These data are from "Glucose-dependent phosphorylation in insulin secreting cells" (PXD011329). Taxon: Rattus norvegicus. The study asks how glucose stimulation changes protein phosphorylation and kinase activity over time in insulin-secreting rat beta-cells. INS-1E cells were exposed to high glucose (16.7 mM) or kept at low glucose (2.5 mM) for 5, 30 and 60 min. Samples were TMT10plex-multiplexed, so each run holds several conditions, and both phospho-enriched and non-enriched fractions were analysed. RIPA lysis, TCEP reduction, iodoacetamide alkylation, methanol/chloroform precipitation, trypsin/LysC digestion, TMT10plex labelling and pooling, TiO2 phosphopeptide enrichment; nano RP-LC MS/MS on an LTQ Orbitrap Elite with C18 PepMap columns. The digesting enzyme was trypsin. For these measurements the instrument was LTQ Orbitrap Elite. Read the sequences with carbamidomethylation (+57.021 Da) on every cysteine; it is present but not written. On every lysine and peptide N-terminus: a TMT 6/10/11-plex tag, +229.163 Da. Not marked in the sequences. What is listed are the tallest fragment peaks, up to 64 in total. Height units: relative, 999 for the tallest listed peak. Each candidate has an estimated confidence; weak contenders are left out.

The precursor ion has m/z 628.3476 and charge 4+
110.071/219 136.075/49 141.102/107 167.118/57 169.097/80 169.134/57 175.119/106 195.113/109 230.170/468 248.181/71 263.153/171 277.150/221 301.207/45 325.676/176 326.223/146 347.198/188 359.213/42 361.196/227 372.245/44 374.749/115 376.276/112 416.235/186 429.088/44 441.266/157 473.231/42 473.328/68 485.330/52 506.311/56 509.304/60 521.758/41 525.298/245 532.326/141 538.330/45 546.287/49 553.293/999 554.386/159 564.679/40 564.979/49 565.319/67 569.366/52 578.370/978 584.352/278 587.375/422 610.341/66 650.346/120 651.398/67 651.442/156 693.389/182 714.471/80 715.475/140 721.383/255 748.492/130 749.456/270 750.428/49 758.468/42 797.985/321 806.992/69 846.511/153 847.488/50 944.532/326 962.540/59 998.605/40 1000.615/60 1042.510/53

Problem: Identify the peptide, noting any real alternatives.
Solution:
- EGHPAPPPVKPPPS[Phospho]PVNVR (confidence 99%)

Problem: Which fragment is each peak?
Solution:
b3: 553.293
intact tag: 230.170
y9-H3PO4: 944.532
y13-H3PO4²⁺: 797.985
y5: 584.352
y12-H3PO4²⁺: 749.456
b5: 721.383
a3: 525.298
b5²⁺: 361.196
b3²⁺: 277.150
Imm-H: 110.071
b2: 416.235
a5: 693.389
b4²⁺: 325.676
int(PVK): 554.386
int(PPVK): 651.442
y14-H3PO4²⁺: 846.511
int(PPPVK): 748.492
b4: 650.346
int(PP): 195.113
int(PA-CO): 141.102
y1: 175.119
int(PA): 169.097
y10-H3PO4²⁺: 651.398
y13³⁺ iso1: 565.319
int(PP-CO): 167.118
y9: 1042.510
y7-H3PO4: 750.428
y13³⁺: 564.979
b1: 359.213
y8²⁺: 473.231
y9²⁺: 521.758

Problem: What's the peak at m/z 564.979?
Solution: m/z 564.979, ion y13³⁺, the last 13 residues (PPVKPPPSPVNVR), charge 3+.

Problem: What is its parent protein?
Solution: WAS/WASL interacting protein family, member 2 (Wipf2, D3ZUD3), residues 222 to 240; it is shared, with other genes numbering 1.